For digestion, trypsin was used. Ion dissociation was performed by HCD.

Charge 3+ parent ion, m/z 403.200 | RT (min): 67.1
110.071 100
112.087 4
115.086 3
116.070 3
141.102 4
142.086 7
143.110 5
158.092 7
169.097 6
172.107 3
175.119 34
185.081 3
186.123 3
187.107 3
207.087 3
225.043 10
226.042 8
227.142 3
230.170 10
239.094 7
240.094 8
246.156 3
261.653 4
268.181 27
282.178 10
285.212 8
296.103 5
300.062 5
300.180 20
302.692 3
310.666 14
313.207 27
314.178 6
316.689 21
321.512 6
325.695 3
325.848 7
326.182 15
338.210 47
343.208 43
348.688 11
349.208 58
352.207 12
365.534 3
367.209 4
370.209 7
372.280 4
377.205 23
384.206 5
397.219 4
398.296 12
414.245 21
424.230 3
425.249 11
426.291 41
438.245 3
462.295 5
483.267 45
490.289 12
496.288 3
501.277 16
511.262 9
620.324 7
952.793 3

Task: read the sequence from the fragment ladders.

For the precursor at m/z 403.200 in charge state 3+, the neutral mass is 1206.578 Da.

Reading the y ions from the C-terminus, with water plus a proton (19.018) as the start:
y1 175.119: +156.101 = R
y2 246.156: +71.037 = A
y3 343.208: +97.052 = P
y4 414.245: +71.037 = A
Delta (MH+ - last y): 793.34 = an open gap

b series, read from the N-terminus, beginning at a proton (1.007):
b1 377.205: +376.198 = M(+15.99) with the terminal +229.16
b2 490.289: +113.084 = L/I

Between the cleavages of b 490.289 and y 414.245, by the precursor mass: 304.06 = an open gap

That gives [+229.1629]-M[+15.9949]L<304.06>APAR; these steps do not settle the rest. Read L as L or I.

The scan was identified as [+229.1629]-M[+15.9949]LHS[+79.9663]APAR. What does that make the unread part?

304.06 Da is HS[+79.9663], whose residues add up to 304.057.
The peptide's calculated mass is 1206.578 Da.

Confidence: 0.99
Annotated peaks: {"110.07": "imm. H", "349.21": "a1", "483.27": "y5-H3PO4", "343.21": "y3", "426.29": "b2-CH4SO", "175.12": "y1", "377.21": "b1", "414.25": "y4", "326.18": "y3-NH3", "310.67": "y6-H3PO4++", "490.29": "b2", "348.69": "b4-H3PO4++", "230.17": "whole tag", "158.09": "y1-NH3", "620.32": "y6-H3PO4", "169.10": "int(AP)", "314.18": "b3++", "384.21": "b5-H3PO4++", "462.30": "a2", "112.09": "imm. R-NH3", "141.10": "int(AP-CO)", "367.21": "y7-H3PO4++", "397.22": "y4-NH3", "172.11": "y3++", "246.16": "y2"}